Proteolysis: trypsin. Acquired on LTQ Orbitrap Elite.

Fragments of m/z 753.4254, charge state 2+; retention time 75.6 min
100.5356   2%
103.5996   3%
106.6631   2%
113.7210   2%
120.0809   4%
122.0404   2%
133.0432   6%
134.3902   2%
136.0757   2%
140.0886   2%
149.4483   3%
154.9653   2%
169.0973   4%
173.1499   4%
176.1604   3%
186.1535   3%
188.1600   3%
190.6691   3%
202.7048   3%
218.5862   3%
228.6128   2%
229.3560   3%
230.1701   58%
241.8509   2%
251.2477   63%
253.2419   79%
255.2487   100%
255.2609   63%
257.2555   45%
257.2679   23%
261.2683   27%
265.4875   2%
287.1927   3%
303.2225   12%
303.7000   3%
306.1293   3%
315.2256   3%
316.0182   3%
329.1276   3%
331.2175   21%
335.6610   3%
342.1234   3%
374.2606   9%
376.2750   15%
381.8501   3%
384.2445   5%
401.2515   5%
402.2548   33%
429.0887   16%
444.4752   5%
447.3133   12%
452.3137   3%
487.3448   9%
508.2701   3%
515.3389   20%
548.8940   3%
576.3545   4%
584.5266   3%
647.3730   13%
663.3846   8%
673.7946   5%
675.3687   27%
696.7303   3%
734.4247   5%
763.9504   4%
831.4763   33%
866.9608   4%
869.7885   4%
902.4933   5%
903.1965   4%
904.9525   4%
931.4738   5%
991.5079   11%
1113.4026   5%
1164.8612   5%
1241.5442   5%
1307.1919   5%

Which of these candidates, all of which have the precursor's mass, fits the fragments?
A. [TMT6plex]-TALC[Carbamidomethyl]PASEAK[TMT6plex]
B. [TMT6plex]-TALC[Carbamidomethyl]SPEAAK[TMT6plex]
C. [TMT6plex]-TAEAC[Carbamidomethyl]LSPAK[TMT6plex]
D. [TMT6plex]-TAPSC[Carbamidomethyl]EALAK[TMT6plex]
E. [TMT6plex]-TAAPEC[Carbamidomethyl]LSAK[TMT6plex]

It's A: [TMT6plex]-TALC[Carbamidomethyl]PASEAK[TMT6plex]. b and y ions matched to peaks: 11 for A, 8 for B, 4 for C, 4 for D and 4 for E.

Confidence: near certain
Annotation:
376.2750 → y_1
447.3133 → y_2
576.3545 → y_3
663.3846 → y_4
734.4247 → y_5
831.4763 → y_6
991.5079 → y_7
331.2175 → b_1
402.2548 → b_2
515.3389 → b_3
675.3687 → b_4
384.2445 → b_2-18
303.2225 → a_1
374.2606 → a_2
487.3448 → a_3
647.3730 → a_4
329.1276 → internal C[Carbamidomethyl]PA
133.0432 → Imm-C(cam)
230.1701 → cleaved tag